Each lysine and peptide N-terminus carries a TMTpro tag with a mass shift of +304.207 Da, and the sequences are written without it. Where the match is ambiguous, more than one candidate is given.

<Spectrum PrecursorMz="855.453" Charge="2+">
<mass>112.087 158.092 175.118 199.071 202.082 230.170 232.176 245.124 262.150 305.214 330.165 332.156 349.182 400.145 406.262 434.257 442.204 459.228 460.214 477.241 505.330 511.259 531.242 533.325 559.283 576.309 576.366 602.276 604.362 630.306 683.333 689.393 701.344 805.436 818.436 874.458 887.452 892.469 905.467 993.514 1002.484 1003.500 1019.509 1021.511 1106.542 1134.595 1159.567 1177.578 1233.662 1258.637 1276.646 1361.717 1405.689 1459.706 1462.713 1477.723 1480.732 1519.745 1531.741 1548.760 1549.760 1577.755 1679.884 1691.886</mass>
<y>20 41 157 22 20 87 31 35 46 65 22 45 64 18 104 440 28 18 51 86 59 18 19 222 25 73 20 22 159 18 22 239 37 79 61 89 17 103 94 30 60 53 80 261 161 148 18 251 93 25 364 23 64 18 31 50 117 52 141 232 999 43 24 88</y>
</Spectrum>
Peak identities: y1 at 175.118, y2 at 262.150, y3 at 349.182, y4 at 477.241, y5 at 576.309, y6 at 689.393, y7 at 818.436, y8 at 905.467, y9 at 1019.509, y10 at 1106.542, y11 at 1177.578, y12 at 1276.646, b1 at 434.257, b2 at 533.325, b3 at 604.362, b5 at 805.436, b6 at 892.469, b7 at 1021.511, b8 at 1134.595, b9 at 1233.662, b10 at 1361.717, y1-NH3 at 158.092, y2-NH3 at 245.124, y3-NH3 at 332.156, y4-H2O at 459.228, y4-NH3 at 460.214, y5-NH3 at 559.283, y8-H2O at 887.452, y9-NH3 at 1002.484, y11-H2O at 1159.567, y12-H2O at 1258.637, b6-H2O at 874.458, b7-H2O at 1003.500, a1 at 406.262, a2 at 505.330, a3 at 576.366, a7 at 993.514, int(SN) at 202.082, int(SEL) at 330.165, imm R-NH3 at 112.087, intact tag at 305.214
First choice: EVASNSELVQSSR
Certainty: secure, 99%
Not ruled out: none found
Matched intensity: 65%
Cleavages seen: 12 of 12
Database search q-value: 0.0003
Protein: Keratin, type I cytoskeletal 16 (KRT16, P08779)
Location: 318-330
Species: Homo sapiens
Observed mass: 1708.891 Da

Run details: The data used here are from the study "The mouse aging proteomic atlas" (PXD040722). Derived from Mus musculus. Proteolysis was carried out with trypsin. The instrument in this experiment was Orbitrap Fusion Lumos.